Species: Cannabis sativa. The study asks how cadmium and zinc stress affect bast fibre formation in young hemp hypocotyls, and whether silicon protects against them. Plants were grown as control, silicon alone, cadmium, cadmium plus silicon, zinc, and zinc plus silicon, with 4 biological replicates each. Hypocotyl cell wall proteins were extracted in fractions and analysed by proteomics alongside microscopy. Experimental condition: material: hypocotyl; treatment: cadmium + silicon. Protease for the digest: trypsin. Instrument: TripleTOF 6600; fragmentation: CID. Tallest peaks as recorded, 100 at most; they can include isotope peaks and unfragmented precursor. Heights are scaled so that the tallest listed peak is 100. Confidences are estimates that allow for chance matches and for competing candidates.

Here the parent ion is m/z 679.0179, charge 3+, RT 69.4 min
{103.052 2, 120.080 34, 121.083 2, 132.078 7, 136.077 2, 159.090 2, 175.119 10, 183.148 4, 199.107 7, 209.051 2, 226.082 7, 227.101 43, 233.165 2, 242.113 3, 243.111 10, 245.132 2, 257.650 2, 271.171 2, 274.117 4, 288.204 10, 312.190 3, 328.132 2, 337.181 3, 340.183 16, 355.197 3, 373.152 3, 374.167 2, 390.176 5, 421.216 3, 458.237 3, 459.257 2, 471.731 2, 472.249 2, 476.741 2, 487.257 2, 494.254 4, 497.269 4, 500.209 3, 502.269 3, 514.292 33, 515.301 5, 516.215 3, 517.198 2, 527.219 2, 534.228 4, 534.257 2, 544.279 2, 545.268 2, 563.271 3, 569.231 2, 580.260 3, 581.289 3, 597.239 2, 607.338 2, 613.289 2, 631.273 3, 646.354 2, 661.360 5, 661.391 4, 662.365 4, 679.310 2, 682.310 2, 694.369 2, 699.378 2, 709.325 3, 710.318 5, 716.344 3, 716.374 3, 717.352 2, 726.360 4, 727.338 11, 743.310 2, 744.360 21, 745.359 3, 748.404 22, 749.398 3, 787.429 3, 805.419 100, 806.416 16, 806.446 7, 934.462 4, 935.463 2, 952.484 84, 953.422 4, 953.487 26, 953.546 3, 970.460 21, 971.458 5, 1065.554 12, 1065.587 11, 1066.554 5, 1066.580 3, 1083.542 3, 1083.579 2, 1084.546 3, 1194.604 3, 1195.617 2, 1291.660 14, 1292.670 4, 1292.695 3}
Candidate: NQFSGPLPEIFGSFPELR
Conf.: secure
Mods: none; Chemical formula: C95H139N23O27; Calculated monoisotopic mass: 2034.0211 Da; Error: +5.3 ppm; Bond coverage: 14 of 17
What each peak is: immonium F 120.080; immonium F iso1 121.083; y(1) 175.119; internal PE-CO 199.107; b(2)-NH3 226.082; internal PE 227.101; internal SGP 242.113; b(2) 243.111; y(4)^2 257.650; y(2)-NH3 271.171; y(2) 288.204; internal LPE 340.183; internal SGPL 355.197; b(3)-NH3 373.152; internal FPE 374.167; b(3) 390.176; y(8)^2 476.741; y(4)-NH3 497.269; y(4) 514.292; b(5)-H2O 516.215; b(5)-NH3 517.198; b(5) 534.228; b(6) 631.273; y(5) 661.360; y(12)-NH3^2 694.369; b(7)-H2O 726.360; b(7)-NH3 727.338; b(7) 744.360; b(7) iso1 745.359; y(6) 748.404; y(7) 805.419; y(7) iso1 806.416; y(8)-H2O 934.462; y(8)-H2O iso1 935.463; y(8) 952.484; b(9)-NH3 953.422; y(8) iso1 953.487; b(9) 970.460; b(9) iso1 971.458; b(10)-H2O 1065.554; y(9) 1065.587; b(10)-H2O iso1 1066.554; b(10) 1083.542; b(10) iso1 1084.546; y(10) 1194.604; y(10) iso1 1195.617; y(11) 1291.660; y(11) iso1 1292.670